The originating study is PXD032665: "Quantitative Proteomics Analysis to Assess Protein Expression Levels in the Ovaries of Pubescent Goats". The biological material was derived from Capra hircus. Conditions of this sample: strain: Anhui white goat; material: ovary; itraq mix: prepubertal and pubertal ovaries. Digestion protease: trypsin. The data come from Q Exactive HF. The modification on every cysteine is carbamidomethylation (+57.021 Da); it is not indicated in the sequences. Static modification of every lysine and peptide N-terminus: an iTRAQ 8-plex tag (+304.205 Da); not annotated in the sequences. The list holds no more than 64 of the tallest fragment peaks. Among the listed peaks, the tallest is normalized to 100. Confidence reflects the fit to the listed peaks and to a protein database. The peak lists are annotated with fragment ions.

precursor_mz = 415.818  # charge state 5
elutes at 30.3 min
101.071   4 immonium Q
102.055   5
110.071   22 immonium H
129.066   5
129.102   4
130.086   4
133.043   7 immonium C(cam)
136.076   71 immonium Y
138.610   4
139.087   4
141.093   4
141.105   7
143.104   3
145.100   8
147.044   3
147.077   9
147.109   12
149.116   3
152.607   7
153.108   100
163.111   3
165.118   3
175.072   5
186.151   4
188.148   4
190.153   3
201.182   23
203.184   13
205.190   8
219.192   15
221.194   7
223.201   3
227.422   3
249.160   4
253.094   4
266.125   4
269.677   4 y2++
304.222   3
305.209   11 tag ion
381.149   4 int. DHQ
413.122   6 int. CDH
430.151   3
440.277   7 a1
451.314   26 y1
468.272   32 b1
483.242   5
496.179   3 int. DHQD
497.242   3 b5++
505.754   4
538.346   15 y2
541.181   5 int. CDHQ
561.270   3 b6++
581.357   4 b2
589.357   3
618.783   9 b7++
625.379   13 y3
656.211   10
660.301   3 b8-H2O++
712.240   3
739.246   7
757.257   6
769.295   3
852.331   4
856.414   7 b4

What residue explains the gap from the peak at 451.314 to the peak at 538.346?
The residue mass of serine (S) is 87.032, which matches the gap of 87.032.

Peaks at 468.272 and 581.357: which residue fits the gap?
The gap amounts to 113.085; the matching residue is leucine or isoleucine (L/I) at residue mass 113.084.

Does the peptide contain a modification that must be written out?
Modifications to report: none.

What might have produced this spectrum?
YICDHQDTLSSK [0.99]

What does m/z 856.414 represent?
It is b4 at m/z 856.414: the first 4 residues (YICD), charge 1+.